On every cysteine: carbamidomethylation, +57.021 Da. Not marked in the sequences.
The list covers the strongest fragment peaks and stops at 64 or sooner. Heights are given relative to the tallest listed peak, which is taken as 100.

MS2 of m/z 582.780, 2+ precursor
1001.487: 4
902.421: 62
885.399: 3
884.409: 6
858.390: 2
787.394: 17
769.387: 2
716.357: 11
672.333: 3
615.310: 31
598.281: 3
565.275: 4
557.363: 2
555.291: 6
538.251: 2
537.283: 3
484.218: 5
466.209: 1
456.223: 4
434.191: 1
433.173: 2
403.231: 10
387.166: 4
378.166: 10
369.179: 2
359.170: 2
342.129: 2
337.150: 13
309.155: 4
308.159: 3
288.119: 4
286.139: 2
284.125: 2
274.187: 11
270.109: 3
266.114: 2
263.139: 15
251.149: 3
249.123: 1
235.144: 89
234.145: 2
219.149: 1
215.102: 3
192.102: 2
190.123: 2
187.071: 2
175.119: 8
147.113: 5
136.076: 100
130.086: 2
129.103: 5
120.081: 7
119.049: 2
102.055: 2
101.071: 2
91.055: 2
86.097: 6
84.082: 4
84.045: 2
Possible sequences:
  YVDATPDEVR (99%)
PTMs: none | Theoretical neutral mass: 1163.5459 Da | Explained intensity: 79% | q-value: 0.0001 | Species: Myxococcus xanthus | Neutral mass: 1163.545 Da | Stretches of unproven order: P6-D7
What each peak is:
mz,ion
175.119,y1
274.187,y2
403.231,y3
615.310,y5
308.159,y5^2
716.357,y6
787.394,y7
902.421,y8
1001.487,y9
263.139,b2
378.166,b3
598.281,y5-17
769.387,y7-18
884.409,y8-18
885.399,y8-17
235.144,a2
187.071,int. DA
215.102,int. VD
270.109,int. DAT-18
286.139,int. VDA
288.119,int. DAT
342.129,int. PDE
84.045,Imm-E-18
102.055,Imm-E
136.076,Imm-Y

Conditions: Taxonomy: Myxococcus xanthus DK 1622. Experimental condition: strain: DK1622 derivative. The proteins underwent trypsin digestion. The spectra were recorded on Q Exactive.